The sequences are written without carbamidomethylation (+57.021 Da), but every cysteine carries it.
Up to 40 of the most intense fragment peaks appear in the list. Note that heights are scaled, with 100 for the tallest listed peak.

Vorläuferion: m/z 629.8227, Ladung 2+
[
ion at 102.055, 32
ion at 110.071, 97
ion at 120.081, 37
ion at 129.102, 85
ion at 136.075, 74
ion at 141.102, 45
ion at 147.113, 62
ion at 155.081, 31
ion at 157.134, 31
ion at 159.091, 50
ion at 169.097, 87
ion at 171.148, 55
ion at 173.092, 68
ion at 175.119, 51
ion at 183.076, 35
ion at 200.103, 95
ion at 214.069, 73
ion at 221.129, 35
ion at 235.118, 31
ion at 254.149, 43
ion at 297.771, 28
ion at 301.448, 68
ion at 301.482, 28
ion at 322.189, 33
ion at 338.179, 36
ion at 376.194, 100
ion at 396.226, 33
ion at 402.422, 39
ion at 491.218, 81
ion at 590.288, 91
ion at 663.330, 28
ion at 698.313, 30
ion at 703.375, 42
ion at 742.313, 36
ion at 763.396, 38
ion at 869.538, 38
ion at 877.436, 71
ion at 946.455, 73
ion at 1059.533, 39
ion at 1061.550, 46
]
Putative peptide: AQLNELVN(deam)GSGR, firm
Mass error: -0.4 ppm
Share of listed intensity explained: 31%
Backbone bonds with an ion: 7 of 11
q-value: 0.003
Order taken from the database: A1-Q2, N4-E5, G9-G11
Ions assigned: 175.119 = y1, 376.194 = y4, 491.218 = y5, 590.288 = y6, 703.375 = y7, 946.455 = y9, 1059.533 = y10, 200.103 = b2, 183.076 = b2-NH3, 102.055 = imm(E)

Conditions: Sample from Sus scrofa domesticus. Proteolytic enzyme: trypsin. These are HCD spectra acquired on Q Exactive HF.